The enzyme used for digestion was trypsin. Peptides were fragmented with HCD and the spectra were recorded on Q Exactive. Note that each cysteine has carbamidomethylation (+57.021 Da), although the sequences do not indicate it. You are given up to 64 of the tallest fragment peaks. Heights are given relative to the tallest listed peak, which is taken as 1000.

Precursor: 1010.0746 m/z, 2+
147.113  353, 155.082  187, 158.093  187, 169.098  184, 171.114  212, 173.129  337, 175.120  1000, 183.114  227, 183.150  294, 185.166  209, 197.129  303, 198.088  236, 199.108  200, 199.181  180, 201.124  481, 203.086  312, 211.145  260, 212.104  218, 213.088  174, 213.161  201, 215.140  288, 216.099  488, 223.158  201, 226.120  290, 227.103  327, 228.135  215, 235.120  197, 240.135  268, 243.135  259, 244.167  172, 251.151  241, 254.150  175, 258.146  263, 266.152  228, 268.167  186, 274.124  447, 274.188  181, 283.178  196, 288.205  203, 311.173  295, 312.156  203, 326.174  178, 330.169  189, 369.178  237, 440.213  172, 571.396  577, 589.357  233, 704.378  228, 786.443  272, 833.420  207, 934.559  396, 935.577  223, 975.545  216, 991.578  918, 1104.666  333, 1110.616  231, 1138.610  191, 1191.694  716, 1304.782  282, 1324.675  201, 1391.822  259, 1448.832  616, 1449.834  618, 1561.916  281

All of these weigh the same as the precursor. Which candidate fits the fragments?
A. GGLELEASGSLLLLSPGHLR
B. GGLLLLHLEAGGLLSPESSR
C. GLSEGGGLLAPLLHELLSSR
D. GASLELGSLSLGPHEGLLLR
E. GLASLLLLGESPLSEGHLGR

The peptide is GASLELGSLSLGPHEGLLLR (D). b and y ions that find a matching peak: 3 for A, 2 for B, 3 for C, 12 for D and 2 for E.

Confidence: 99%
Interpreted peaks:
* 158.09 = y1-NH3
* 175.12 = y1
* 198.09 = b3-H2O
* 216.10 = b3
* 240.14 = internal LGS-H2O
* 258.15 = internal LGS
* 268.17 = internal LGP
* 288.21 = y2
* 311.17 = b4-H2O
* 312.16 = internal SLE-H2O
* 330.17 = internal SLE
* 440.21 = b5-H2O
* 571.40 = y5
* 934.56 = y8
* 991.58 = y9
* 1104.67 = y10
* 1191.69 = y11
* 1304.78 = y12
* 1391.82 = y13
* 1448.83 = y14
* 1449.83 = y14 isotope
* 1561.92 = y15